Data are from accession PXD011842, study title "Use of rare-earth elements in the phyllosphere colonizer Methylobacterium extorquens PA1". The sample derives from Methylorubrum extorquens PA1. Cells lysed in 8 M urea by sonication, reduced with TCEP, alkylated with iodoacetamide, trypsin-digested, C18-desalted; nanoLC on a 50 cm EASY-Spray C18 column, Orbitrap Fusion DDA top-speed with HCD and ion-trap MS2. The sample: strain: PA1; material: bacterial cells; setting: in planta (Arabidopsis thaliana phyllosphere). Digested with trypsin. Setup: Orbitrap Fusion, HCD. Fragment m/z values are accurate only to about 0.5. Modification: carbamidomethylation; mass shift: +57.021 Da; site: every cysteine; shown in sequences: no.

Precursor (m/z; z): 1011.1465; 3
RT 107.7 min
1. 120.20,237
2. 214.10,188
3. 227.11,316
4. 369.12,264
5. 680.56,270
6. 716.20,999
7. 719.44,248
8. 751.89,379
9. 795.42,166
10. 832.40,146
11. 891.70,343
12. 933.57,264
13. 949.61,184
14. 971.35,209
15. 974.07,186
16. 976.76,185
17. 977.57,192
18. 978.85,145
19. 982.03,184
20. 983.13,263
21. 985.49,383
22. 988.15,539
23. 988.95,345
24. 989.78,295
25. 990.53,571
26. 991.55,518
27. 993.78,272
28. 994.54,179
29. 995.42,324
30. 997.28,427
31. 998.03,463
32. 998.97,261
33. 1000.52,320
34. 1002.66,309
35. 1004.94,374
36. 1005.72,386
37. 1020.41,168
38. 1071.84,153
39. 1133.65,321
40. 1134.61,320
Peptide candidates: {"[Carbamyl]-GLVEGKYDDLPEAAFYMVGTIEDAQEK": "35%"}
Marked peaks:
m/z 719.44: y6
m/z 832.40: y7 +I
m/z 933.57: y8 +T
m/z 990.53: y9 +G
m/z 214.10: b2 +[Carbamyl]-GL
m/z 1020.41: b9
m/z 1133.65: b10 +L
m/z 680.56: b12 2+ +PE
m/z 716.20: b13 2+ +A
m/z 120.20: immonium F